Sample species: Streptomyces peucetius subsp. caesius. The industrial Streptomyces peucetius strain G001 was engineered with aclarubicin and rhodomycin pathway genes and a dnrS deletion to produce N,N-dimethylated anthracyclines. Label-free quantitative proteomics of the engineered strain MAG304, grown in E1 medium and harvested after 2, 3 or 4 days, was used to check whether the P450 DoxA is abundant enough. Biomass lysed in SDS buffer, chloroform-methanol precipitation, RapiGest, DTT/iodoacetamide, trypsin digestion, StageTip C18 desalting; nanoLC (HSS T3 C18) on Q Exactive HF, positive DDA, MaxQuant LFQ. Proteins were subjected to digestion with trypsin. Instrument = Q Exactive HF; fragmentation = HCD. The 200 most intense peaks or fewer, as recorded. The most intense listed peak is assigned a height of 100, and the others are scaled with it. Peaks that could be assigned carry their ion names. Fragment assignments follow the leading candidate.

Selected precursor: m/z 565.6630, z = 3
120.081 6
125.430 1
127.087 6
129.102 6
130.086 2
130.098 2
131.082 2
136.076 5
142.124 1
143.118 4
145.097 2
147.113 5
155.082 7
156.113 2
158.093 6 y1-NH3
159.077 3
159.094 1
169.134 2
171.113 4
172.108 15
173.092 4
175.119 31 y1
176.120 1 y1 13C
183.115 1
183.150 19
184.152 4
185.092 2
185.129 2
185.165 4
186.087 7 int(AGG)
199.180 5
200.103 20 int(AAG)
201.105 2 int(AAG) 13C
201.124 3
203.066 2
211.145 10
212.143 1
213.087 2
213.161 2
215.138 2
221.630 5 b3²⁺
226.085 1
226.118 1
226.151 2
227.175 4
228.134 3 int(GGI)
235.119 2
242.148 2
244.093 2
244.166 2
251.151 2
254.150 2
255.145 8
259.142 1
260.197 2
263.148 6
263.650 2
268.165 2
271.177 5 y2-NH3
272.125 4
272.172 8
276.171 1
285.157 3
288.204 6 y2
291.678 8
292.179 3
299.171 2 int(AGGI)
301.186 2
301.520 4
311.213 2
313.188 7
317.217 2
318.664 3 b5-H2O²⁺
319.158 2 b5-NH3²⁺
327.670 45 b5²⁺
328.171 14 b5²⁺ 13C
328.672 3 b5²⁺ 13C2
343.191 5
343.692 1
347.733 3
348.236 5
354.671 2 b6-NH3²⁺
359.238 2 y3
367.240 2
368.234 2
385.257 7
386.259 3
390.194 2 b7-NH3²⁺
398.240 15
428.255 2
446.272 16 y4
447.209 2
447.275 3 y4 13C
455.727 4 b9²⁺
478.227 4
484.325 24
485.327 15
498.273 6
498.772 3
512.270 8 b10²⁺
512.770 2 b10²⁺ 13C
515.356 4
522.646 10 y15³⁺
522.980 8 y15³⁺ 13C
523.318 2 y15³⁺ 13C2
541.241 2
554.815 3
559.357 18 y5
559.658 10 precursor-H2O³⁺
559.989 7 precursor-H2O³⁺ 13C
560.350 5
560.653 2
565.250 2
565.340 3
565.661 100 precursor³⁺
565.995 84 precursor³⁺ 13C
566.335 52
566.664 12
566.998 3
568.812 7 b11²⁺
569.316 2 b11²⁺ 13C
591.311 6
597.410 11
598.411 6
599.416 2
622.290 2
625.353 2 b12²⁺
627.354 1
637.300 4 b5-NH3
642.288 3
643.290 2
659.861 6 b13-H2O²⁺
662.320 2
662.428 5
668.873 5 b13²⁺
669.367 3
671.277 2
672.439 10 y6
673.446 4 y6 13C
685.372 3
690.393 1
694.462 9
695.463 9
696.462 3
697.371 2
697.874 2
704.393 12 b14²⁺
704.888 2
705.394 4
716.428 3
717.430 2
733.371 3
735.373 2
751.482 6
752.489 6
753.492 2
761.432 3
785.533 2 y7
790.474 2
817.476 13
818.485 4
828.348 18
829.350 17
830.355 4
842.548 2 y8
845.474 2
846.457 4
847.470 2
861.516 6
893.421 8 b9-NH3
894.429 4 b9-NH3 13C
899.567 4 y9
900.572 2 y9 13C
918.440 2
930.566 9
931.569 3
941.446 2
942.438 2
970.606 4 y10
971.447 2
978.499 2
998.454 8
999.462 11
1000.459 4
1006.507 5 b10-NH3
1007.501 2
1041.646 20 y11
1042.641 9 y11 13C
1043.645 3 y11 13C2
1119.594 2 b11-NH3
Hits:
* ERRPDAAGGILLSALR	high
Modifications: none
Chemical formula: C72H127N25O22
Theoretical neutral mass: 1693.9588 Da
Explained intensity: 46%